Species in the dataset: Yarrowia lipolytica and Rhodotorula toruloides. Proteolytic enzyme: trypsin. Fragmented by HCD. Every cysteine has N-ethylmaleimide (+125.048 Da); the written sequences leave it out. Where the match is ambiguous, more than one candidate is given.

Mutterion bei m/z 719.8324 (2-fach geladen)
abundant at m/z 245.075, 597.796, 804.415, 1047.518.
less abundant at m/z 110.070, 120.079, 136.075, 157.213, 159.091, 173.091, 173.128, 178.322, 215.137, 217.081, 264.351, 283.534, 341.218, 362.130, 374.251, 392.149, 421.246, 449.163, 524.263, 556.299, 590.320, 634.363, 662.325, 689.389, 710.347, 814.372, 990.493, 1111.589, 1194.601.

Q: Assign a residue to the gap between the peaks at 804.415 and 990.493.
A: The interval measures 186.078 and matches tryptophan (W), residue mass 186.079.

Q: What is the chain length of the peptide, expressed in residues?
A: 12 residues in total.

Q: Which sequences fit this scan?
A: DEFGWDVTDARK - confident

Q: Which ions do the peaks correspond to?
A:
imm F 120.079
imm W 159.091
a2 217.081
b2 245.075
y3 374.251
b3 392.149
b4 449.163
y9++ 524.263
y5 590.320
y10++ 597.796
y11++ 662.325
y6 689.389
y7 804.415
y8 990.493
y9 1047.518
y10 1194.601

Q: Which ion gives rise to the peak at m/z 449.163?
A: The peak at m/z 449.163 comes from b4, that is, the first 4 residues (DEFG), charge 1+.